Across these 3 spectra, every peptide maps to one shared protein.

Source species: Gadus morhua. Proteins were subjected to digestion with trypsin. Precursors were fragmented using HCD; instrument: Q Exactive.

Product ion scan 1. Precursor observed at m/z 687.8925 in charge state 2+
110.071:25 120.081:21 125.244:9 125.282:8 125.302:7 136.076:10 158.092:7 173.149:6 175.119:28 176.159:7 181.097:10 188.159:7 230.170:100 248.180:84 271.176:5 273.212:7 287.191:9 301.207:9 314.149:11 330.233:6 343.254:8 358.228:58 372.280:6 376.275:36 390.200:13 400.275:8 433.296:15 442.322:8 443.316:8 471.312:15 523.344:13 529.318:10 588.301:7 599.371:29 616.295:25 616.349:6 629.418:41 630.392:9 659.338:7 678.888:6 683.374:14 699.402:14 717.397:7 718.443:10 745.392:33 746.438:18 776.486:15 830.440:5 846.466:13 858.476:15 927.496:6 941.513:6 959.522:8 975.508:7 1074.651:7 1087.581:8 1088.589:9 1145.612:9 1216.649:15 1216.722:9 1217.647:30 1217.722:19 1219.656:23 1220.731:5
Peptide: [+229.1629]-GLESELTQLR (0.99)
Identified fragments: 158.092 (y1-NH3), 175.119 (y1), 230.170 (tag ion), 271.176 (y2-NH3), 287.191 (b1), 372.280 (a2), 400.275 (b2), 529.318 (b3), 616.349 (b4), 630.392 (y5), 678.888 (prec-H2O^2), 717.397 (a5), 745.392 (b5), 846.466 (y7), 858.476 (b6), 941.513 (b7-H2O), 959.522 (b7), 975.508 (y8), 1087.581 (b8), 1088.589 (y9)

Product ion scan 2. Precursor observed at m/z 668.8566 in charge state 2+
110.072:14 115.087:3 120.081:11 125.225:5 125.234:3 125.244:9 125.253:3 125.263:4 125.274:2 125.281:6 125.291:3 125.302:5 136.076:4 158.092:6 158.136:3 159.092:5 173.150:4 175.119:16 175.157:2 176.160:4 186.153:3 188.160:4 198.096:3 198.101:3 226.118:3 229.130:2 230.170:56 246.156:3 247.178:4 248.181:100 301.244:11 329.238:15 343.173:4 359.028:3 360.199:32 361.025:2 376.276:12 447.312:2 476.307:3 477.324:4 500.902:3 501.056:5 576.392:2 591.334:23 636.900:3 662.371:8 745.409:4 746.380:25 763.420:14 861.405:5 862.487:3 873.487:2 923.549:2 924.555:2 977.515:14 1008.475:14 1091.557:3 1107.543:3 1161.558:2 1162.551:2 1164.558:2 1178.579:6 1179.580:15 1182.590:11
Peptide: [+229.1629]-VFDATVDNAR (0.99)
Identified fragments: 120.081 (imm(F)), 158.092 (y1-NH3), 175.119 (y1), 229.130 (y2-NH3), 230.170 (tag ion), 246.156 (y2), 301.244 (a1), 329.238 (b1), 343.173 (y3-NH3), 360.199 (y3), 476.307 (b2), 591.334 (b3), 662.371 (b4), 745.409 (b5-H2O), 746.380 (y7), 763.420 (b5), 861.405 (y8), 862.487 (b6), 977.515 (b7), 1008.475 (y9), 1091.557 (b8)

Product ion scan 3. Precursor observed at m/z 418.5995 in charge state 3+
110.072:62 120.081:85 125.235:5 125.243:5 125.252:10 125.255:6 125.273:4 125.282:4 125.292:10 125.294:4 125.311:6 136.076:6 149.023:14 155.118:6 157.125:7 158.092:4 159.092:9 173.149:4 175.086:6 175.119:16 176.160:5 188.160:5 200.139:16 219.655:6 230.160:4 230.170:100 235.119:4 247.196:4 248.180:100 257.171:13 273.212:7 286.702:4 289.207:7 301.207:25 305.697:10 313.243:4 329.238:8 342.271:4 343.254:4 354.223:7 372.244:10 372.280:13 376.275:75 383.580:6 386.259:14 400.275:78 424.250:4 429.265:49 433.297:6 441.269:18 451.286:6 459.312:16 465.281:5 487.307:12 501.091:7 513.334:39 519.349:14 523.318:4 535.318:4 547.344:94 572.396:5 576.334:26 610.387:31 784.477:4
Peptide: [+229.1629]-AVFPPHK[+229.1629] (0.90)
Identified fragments: 110.072 (imm(H)), 120.081 (imm(F)), 230.170 (tag ion), 235.119 (int(PH)), 257.171 (y2^2), 273.212 (a1), 301.207 (b1), 305.697 (y3^2), 354.223 (y4^2), 372.280 (a2), 376.275 (y1), 400.275 (b2), 513.334 (y2), 519.349 (a3), 547.344 (b3), 610.387 (y3)

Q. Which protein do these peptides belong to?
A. Keratin 18a, tandem duplicate 1 (LOC115539991, A0A8C4YVX1).

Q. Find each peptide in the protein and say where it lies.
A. AVFPPHK (30-36), VFDATVDNAR (160-169), GLESELTQLR (364-373).

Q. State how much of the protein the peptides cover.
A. Coverage 6% (27/448 residues).